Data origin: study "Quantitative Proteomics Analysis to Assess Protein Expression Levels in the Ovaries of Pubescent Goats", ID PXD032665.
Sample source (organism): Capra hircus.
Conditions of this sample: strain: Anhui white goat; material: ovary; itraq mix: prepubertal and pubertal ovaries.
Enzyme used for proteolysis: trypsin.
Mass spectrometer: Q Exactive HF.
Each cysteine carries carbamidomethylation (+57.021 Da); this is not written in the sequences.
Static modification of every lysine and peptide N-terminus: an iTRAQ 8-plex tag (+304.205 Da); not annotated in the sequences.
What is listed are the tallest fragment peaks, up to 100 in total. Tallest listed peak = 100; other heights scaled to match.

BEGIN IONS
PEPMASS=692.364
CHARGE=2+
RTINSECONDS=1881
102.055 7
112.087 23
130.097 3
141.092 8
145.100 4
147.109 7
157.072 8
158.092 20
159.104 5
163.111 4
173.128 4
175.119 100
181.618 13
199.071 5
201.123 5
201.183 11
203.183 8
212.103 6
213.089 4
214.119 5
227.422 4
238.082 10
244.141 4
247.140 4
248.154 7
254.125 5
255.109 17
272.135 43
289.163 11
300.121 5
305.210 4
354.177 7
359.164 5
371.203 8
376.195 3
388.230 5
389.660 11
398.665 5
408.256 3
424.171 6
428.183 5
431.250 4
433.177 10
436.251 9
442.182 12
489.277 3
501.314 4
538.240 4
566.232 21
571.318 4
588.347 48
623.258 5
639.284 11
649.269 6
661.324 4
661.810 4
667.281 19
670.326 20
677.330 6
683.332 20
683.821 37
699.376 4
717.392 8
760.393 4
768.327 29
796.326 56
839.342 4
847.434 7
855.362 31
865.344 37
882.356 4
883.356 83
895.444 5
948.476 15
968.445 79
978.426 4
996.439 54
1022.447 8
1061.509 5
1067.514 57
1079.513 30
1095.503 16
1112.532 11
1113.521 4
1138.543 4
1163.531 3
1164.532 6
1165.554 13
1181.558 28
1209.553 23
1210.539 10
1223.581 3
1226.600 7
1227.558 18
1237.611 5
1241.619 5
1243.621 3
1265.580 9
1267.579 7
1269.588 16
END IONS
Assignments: y1 at 175.119; y2 at 289.163; y3 at 376.195; y4 at 489.277; y5 at 588.347; y7 at 760.393; y8 at 847.434; y9 at 948.476; b1 at 436.251; b6 at 895.444; y1-NH3 at 158.092; y2-NH3 at 272.135; y3-NH3 at 359.164; y5-NH3 at 571.318; a1 at 408.256; Imm-R-NH3 at 112.087
Interpretation: MTSGDVLSNR (confidence 0.99)
Mods: only the fixed ones | Calculated mass: 1382.7131 Da | Matched intensity: 22% | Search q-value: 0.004 | Stretches of unproven order: G4-D5